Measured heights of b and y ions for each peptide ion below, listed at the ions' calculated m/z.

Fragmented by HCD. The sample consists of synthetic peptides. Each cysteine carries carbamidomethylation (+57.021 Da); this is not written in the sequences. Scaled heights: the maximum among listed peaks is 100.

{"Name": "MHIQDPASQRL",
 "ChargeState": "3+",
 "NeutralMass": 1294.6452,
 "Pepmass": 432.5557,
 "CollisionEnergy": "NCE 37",
 "MZ": [132.102, 255.628, 269.107, 288.203, 313.142, 336.195, 382.191, 416.262, 503.294, 510.249, 574.331, 625.276, 671.383],
 "rel_int": [11, 3, 94, 5, 3, 4, 44, 14, 100, 11, 41, 59, 18],
 "label": ["y1", "b4++", "b2", "y2", "b5++", "y6++", "b3", "y3", "y4", "b4", "y5", "b5", "y6"]}

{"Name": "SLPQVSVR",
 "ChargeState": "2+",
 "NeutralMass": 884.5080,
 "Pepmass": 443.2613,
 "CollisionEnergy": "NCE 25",
 "MZ": [201.123, 343.203, 361.219, 460.288, 588.346, 685.399],
 "rel_int": [6, 100, 2, 8, 5, 35],
 "label": ["b2", "y6++", "y3", "y4", "y5", "y6"]}

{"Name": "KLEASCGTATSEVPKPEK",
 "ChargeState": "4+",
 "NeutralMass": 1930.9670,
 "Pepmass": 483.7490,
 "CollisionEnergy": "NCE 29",
 "MZ": [147.113, 242.186, 251.155, 265.153, 276.155, 299.682, 349.216, 371.229, 373.208, 413.737, 424.203, 442.266, 457.253, 468.566, 501.303, 507.777, 529.298, 543.295, 593.819, 595.961, 598.356, 622.330, 689.329, 697.424, 702.345, 746.350, 826.467, 847.398, 913.499, 1014.547],
 "rel_int": [24, 6, 6, 4, 4, 22, 10, 8, 49, 5, 7, 25, 26, 5, 9, 56, 27, 59, 19, 4, 100, 38, 9, 20, 5, 17, 13, 6, 23, 10],
 "label": ["y1", "b2", "y4++", "b5++", "y2", "y5++", "y6++", "b3", "y3", "y7++", "b8++", "b4", "y8++", "y13+++", "y4", "y9++", "b5", "y10++", "y11++", "b17+++", "y5", "y12++", "b6", "y6", "y13++", "b7", "y7", "b8", "y8", "y9"]}

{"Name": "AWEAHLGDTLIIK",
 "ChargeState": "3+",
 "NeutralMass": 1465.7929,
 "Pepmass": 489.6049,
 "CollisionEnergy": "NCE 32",
 "MZ": [147.113, 187.144, 258.124, 260.197, 298.135, 373.281, 436.776, 486.365, 505.306, 540.824, 587.413, 595.262, 605.346, 698.385, 702.440, 708.346, 759.461, 872.545, 880.395, 981.442, 1009.604, 1080.641, 1094.526, 1209.684],
 "rel_int": [72, 3, 76, 78, 3, 21, 1, 7, 100, 43, 24, 5, 95, 51, 9, 8, 100, 65, 2, 4, 10, 7, 3, 2],
 "label": ["y1", "y3++", "b2", "y2", "b5++", "y3", "y8++", "y4", "y9++", "y10++", "y5", "b5", "y11++", "y12++", "y6", "b6", "y7", "y8", "b8", "b9", "y9", "y10", "b10", "y11"]}

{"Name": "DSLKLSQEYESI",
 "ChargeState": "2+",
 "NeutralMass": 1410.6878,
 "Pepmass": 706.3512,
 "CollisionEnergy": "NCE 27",
 "MZ": [132.102, 203.066, 219.134, 316.150, 348.177, 386.714, 444.245, 451.235, 511.240, 532.767, 557.329, 597.288, 640.282, 640.804, 644.361, 768.341, 772.420, 901.463, 968.457, 1064.526, 1096.552, 1193.568, 1280.600],
 "rel_int": [23, 5, 100, 3, 10, 1, 7, 14, 5, 6, 16, 11, 2, 8, 11, 2, 12, 53, 2, 21, 4, 28, 5],
 "label": ["y1", "b2", "y2", "b3", "y3", "b7++", "b4", "b8++", "y4", "b9++", "b5", "b10++", "y5", "b11++", "b6", "y6", "b7", "b8", "y8", "b9", "y9", "b10", "b11"]}

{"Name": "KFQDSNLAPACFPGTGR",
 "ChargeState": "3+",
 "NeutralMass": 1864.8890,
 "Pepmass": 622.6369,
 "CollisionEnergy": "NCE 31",
 "MZ": [175.119, 232.140, 244.135, 276.171, 317.669, 333.188, 360.669, 390.210, 397.684, 404.229, 417.211, 452.730, 481.729, 487.262, 517.248, 519.256, 606.288, 634.331, 720.331, 794.361, 833.415, 865.398, 904.452, 962.451, 1033.488, 1072.542, 1232.573, 1379.641],
 "rel_int": [9, 1, 10, 1, 2, 2, 2, 9, 2, 3, 4, 2, 45, 77, 3, 5, 4, 27, 48, 39, 37, 24, 28, 100, 4, 3, 1, 1],
 "label": ["y1", "y2", "y5++", "b2", "y6++", "y3", "b6++", "y4", "y7++", "b3", "b7++", "b8++", "y9++", "y5", "y10++", "b4", "b5", "y6", "b6", "y7", "b7", "y8", "b8", "y9", "y10", "b10", "b11", "b12"]}

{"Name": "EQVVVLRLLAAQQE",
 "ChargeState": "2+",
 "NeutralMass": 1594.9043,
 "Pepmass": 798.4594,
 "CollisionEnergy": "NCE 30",
 "MZ": [148.060, 258.108, 276.119, 357.177, 404.178, 456.245, 475.215, 546.252, 555.314, 824.499, 928.521, 937.583, 1041.605, 1050.667, 1121.704, 1140.674, 1192.741, 1239.742, 1320.800, 1338.810],
 "rel_int": [15, 100, 56, 31, 19, 10, 10, 15, 5, 12, 15, 10, 25, 55, 44, 24, 41, 25, 32, 21],
 "label": ["y1", "b2", "y2", "b3", "y3", "b4", "y4", "y5", "b5", "b7", "y8", "b8", "y9", "b9", "b10", "y10", "b11", "y11", "b12", "y12"]}

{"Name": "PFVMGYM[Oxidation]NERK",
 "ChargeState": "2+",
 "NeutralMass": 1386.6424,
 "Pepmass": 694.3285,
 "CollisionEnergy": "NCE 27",
 "MZ": [147.113, 245.128, 303.214, 344.197, 475.237, 522.734, 532.259, 546.299, 572.268, 645.802, 693.335, 856.398, 913.420, 1044.460, 1143.529],
 "rel_int": [12, 100, 11, 88, 11, 14, 8, 7, 39, 27, 11, 12, 75, 83, 48],
 "label": ["y1", "b2", "y2", "b3", "b4", "y8++", "b5", "y4", "y9++", "y10++", "y5", "y6", "y7", "y8", "y9"]}

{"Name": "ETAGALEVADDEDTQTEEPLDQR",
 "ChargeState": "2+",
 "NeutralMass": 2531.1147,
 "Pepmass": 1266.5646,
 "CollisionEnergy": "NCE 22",
 "MZ": [175.119, 303.178, 418.204, 430.193, 543.277, 628.341, 672.320, 757.384, 771.388, 842.425, 886.427, 987.474, 1115.533, 1116.001, 1151.520, 1201.522, 1216.580, 1316.549, 1331.607, 1417.597, 1460.650, 1545.655, 1575.677, 1646.703, 1690.704, 1761.741, 1775.745, 1860.809, 1904.788, 1989.852],
 "rel_int": [5, 20, 12, 4, 6, 100, 15, 39, 22, 13, 14, 34, 12, 13, 13, 6, 14, 6, 15, 4, 6, 17, 6, 3, 21, 33, 11, 15, 27, 15],
 "label": ["y1", "y2", "y3", "b5", "b6", "y5", "b7", "y6", "b8", "b9", "y7", "y8", "y9", "y20++", "y21++", "b12", "y10", "b13", "y11", "b14", "y12", "b15", "y13", "b16", "y14", "y15", "b17", "y16", "b18", "y17"]}

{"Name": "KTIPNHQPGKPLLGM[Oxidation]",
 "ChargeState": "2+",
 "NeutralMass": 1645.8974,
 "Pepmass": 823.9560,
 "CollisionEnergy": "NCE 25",
 "MZ": [166.053, 336.159, 343.234, 546.296, 547.295, 652.843, 656.380, 691.389, 709.385, 712.922, 741.433, 759.909, 819.447, 828.465, 1101.616, 1304.678],
 "rel_int": [12, 12, 50, 100, 12, 100, 38, 25, 38, 100, 50, 38, 88, 100, 50, 38],
 "label": ["y1", "y3", "b3", "y5", "y10++", "y12++", "b12++", "b6", "y13++", "b13++", "b14++", "y14++", "b7", "y8", "b10", "y12"]}

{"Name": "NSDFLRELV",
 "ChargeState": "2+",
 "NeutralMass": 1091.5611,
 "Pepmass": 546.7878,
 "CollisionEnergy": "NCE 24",
 "MZ": [118.086, 202.082, 231.170, 317.109, 431.706, 464.178, 488.248, 489.766, 516.314, 577.262, 629.398, 733.363, 776.466, 862.405, 891.493, 975.489, 978.525],
 "rel_int": [36, 71, 13, 34, 42, 19, 48, 13, 46, 8, 49, 10, 79, 57, 100, 40, 24],
 "label": ["y1", "b2", "y2", "b3", "b7++", "b4", "b8++", "y8++", "y4", "b5", "y5", "b6", "y6", "b7", "y7", "b8", "y8"]}